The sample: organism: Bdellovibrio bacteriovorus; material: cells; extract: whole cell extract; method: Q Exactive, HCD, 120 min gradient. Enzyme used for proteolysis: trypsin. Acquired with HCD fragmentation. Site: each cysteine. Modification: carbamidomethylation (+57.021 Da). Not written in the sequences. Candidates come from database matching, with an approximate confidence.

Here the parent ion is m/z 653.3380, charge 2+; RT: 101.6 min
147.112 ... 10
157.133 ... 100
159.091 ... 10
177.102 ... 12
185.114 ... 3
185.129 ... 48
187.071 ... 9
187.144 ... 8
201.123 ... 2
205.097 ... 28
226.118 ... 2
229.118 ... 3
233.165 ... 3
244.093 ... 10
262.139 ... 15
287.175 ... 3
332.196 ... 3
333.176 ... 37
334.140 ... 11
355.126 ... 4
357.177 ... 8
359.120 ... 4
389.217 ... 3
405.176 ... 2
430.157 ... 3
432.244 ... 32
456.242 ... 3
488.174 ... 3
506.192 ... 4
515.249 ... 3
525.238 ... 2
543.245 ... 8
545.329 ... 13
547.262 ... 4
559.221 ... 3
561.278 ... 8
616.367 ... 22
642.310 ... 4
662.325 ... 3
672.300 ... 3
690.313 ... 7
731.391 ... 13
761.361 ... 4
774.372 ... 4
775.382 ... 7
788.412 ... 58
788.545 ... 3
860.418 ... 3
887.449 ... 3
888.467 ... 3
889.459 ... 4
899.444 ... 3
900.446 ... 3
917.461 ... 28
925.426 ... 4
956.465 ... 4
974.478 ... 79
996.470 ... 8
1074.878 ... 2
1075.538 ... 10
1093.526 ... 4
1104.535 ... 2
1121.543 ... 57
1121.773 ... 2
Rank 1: AIFGEGDALVADK
Confidence: 0.99
Modifications: none; Molecular formula: C58H92N14O20; Monoisotopic mass: 1304.6612 Da; Share of listed intensity explained: 81%; Taxon: Bdellovibrio bacteriovorus; Measured neutral mass: 1304.661 Da
Labelled peaks: 147.112 [y1], 157.133 [a2], 177.102 [int(FG-CO)], 185.129 [b2], 187.071 [int(GE)], 205.097 [int(FG)], 244.093 [int(GEG)], 262.139 [y2], 332.196 [b3], 333.176 [y3], 334.140 [int(FGE)], 357.177 [int(GDAL)], 359.120 [int(GEGD)], 389.217 [b4], 432.244 [y4], 545.329 [y5], 561.278 [y11 2+], 616.367 [y6], 672.300 [b7-H2O], 690.313 [b7], 731.391 [y7], 788.412 [y8], 899.444 [y9-H2O], 917.461 [y9], 956.465 [y10-H2O], 974.478 [y10], 1121.543 [y11]